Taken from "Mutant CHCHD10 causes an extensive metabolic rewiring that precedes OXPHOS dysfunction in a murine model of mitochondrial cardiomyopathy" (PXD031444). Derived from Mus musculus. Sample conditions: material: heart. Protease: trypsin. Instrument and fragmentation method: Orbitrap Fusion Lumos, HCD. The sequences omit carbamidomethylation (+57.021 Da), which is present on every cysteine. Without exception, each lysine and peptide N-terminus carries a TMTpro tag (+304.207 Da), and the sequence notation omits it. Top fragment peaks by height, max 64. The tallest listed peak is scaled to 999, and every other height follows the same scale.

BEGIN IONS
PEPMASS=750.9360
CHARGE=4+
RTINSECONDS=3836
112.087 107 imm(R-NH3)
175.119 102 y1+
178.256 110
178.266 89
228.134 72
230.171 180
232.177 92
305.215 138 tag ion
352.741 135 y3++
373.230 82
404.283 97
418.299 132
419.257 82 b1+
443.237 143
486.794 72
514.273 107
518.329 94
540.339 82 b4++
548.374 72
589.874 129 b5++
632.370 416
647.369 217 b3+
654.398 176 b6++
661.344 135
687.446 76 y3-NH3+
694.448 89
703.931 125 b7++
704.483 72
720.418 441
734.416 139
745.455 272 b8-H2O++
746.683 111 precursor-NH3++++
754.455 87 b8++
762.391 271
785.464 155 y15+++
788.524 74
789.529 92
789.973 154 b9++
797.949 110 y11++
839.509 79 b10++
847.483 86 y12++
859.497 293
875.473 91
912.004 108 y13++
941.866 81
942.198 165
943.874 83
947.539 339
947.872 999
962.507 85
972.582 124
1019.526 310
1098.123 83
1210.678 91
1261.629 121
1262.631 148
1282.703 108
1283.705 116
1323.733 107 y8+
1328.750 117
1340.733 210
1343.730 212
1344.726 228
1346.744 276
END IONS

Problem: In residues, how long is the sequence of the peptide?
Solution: Number of residues: 18.

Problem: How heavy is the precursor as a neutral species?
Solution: It comes to 2999.715 Da, via (m/z − 1.00728) × 4.

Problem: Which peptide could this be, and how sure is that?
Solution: NIDKVEVTAVNFTQEPKR (0.99)

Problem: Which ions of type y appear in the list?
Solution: y1, y3, y8, y11, y12, y13 and y15.

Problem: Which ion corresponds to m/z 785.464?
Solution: The ion at m/z 785.464 is y15+++, corresponding to the last 15 residues (KVEVTAVNFTQEPKR), charge 3+.